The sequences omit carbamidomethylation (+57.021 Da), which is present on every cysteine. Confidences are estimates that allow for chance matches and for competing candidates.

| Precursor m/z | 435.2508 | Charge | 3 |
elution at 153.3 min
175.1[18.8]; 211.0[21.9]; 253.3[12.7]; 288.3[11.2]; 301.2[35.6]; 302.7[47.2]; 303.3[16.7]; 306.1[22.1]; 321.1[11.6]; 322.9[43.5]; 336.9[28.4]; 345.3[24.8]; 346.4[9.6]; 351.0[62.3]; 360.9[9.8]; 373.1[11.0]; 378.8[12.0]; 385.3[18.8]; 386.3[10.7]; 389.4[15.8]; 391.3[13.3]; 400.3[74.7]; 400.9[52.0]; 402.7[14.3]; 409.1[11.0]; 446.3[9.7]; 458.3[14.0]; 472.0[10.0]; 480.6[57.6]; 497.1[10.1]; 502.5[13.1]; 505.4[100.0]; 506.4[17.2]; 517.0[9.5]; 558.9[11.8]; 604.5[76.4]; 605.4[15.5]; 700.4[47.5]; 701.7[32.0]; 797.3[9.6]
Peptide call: VRFTPVVCGLR - high
Mods: only the fixed ones | Chemical formula: C58H98N18O14S | Explained intensity: 64% | Bonds covered: 7 of 10 | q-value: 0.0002 | Protein's organism: Homo sapiens | Order taken from the database: V1-T4
Peak labels:
175.1[18.8] [y1]; 211.0[21.9] [?]; 253.3[12.7] [?]; 288.3[11.2] [y2]; 301.2[35.6] [b5²⁺]; 302.7[47.2] [y5²⁺]; 303.3[16.7] [?]; 306.1[22.1] [?]; 321.1[11.6] [?]; 322.9[43.5] [?]; 336.9[28.4] [?]; 345.3[24.8] [y3]; 346.4[9.6] [?]; 351.0[62.3] [b6²⁺]; 360.9[9.8] [?]; 373.1[11.0] [?]; 378.8[12.0] [?]; 385.3[18.8] [b3-H2O]; 386.3[10.7] [?]; 389.4[15.8] [?]; 391.3[13.3] [b7-H2O²⁺]; 400.3[74.7] [b7²⁺]; 400.9[52.0] [y7²⁺]; 402.7[14.3] [?]; 409.1[11.0] [?]; 446.3[9.7] [?]; 458.3[14.0] [?]; 472.0[10.0] [?]; 480.6[57.6] [b8²⁺]; 497.1[10.1] [?]; 502.5[13.1] [?]; 505.4[100.0] [y4]; 506.4[17.2] [y4 13C]; 517.0[9.5] [?]; 558.9[11.8] [?]; 604.5[76.4] [y5]; 605.4[15.5] [y5 13C]; 700.4[47.5] [b6]; 701.7[32.0] [?]; 797.3[9.6] [?]

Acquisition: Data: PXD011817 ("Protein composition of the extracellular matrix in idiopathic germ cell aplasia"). This one is from Homo sapiens. The study asks which changes in the testicular extracellular matrix accompany idiopathic germ cell aplasia in infertile men. Decellularized ECM from testis tissue of 10 men with idiopathic non-obstructive azoospermia, split into positive sperm retrieval versus germ cell aplasia, was profiled by label-free proteomics in technical triplicate. Experimental condition: material: testis decellularized extracellular matrix; clinical group: idiopathic non-obstructive azoospermia; extract: urea/thiourea/CHAPS/Zwittergent solubilized ECM proteins, tryptic FASP digest. The peptides result from digestion with trypsin. The mass spectrometer used for acquisition was LTQ Orbitrap. The fragment scans are low resolution (about ±0.5 m/z).